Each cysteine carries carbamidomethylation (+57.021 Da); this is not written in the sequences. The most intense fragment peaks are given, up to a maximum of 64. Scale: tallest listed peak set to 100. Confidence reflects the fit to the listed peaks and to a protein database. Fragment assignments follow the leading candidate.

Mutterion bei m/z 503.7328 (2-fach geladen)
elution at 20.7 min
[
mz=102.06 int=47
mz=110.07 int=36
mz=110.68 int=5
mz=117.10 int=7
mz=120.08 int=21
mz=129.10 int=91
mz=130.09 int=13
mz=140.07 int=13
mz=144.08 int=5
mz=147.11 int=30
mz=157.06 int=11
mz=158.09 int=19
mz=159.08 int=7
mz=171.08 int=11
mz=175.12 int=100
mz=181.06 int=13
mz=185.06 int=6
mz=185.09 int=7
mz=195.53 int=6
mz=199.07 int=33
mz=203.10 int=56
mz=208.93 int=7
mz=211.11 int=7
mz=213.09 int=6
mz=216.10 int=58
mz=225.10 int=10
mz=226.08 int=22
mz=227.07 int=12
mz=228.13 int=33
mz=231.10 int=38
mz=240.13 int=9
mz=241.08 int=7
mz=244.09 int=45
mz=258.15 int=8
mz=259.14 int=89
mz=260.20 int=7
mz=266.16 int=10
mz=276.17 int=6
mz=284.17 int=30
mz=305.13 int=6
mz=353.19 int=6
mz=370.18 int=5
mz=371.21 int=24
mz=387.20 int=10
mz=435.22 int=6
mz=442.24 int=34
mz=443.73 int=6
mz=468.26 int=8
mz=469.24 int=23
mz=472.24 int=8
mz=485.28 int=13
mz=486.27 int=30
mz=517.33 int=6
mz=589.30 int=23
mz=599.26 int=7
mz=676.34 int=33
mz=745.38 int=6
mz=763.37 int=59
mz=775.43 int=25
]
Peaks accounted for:
- y1 +K, 147.11
- y2 +H, 284.17
- y3 +S, 371.21
- y4 +A, 442.24
- y6 +SF, 676.34
- y7 +S, 763.37
- b2 +NE, 244.09
- y1-H2O, 129.10
- y1-NH3, 130.09
- y2-H2O, 266.16
- y3-H2O, 353.19
- b2-H2O, 226.08
- b2-NH3, 227.07
- a2, 216.10
- E immonium, 102.06
- H immonium, 110.07
- F immonium, 120.08
Assignment: NESSFASHK (prob. 99%)
Mods: none
Precursor error: -0.5 ppm
Explained intensity: 45%
Cleavages seen: 6 of 8
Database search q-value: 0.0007
Source protein: Regulator of microtubule dynamics protein 1 (RMDN1, Q96DB5)
Residues: 157-165
Taxon: Homo sapiens
Order not shown by the fragments: N1-E2, S4-F5

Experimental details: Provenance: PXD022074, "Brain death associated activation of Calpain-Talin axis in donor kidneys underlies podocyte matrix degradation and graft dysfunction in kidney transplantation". Sample: Homo sapiens. The sample: run type: fraction series; material: kidney cortex biopsy, pooled; fraction: gel slice 19. The protease used was trypsin. Instrument for these spectra: Q Exactive HF.